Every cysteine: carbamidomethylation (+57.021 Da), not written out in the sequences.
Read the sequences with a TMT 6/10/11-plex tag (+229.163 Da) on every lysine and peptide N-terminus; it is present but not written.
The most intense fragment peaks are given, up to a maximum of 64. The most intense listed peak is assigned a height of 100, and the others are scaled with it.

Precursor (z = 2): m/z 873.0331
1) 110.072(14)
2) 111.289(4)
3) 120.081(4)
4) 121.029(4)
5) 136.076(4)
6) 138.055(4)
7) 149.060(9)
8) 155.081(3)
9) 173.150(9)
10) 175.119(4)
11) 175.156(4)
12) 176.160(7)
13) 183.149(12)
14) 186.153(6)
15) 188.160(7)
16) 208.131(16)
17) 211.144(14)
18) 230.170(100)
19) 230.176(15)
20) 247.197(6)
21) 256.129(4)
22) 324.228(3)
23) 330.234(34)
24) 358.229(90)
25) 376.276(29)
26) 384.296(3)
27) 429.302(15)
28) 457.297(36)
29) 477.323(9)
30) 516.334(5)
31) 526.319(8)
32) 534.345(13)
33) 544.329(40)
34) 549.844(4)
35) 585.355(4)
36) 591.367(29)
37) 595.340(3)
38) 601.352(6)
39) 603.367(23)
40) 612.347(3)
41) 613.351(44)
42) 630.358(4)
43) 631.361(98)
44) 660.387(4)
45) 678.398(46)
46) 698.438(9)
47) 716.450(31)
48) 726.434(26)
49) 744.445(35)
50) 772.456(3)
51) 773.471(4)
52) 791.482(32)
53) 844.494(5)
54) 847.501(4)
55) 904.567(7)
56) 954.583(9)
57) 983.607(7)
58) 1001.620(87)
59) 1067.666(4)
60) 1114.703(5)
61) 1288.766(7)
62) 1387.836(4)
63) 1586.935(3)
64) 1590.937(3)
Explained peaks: y1 +K = 376.276; y2 +T = 477.323; y3 +G = 534.345; y4 +G = 591.367; y5 +S = 678.398; y6 +I = 791.482; y7 +I = 904.567; y8 +P = 1001.620; y9 +I = 1114.703; y11 +SS = 1288.766; y12 +V = 1387.836; b1 +Q = 358.229; b2 +V = 457.297; b3 +S = 544.329; b4 +S = 631.361; b5 +I = 744.445; b7 +PI = 954.583; b8 +I = 1067.666; y5-H2O = 660.387; y6-H2O = 773.471; y8-H2O = 983.607; b3-H2O = 526.319; b4-H2O = 613.351; b5-H2O = 726.434; a1 = 330.234; a2 = 429.302; a3 = 516.334; a4 = 603.367; a5 = 716.450; internal IP-CO = 183.149; internal IP = 211.144; internal IPI = 324.228; tag ion = 230.170
First choice: QVSSIPIISGGTK
Certainty: 99%
PTMs: only the fixed ones; Chemical formula: C72[13C]8H139N17[15N]2O23; Calculated mass: 1744.0500 Da; Error: +0.9 ppm; Intensity explained: 84%; Backbone bonds with an ion: 12 of 12; Source protein: Intermembrane lipid transfer protein VPS13C (VPS13C, Q709C8); Species: Homo sapiens; Order taken from the database: none

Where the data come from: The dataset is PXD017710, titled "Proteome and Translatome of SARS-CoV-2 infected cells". The material is from Homo sapiens. Recorded for this sample: run type: fraction series; material: cells; fraction: 7. The peptides result from digestion with trypsin. Fragmentation was carried out by HCD, with Q Exactive HF as the instrument.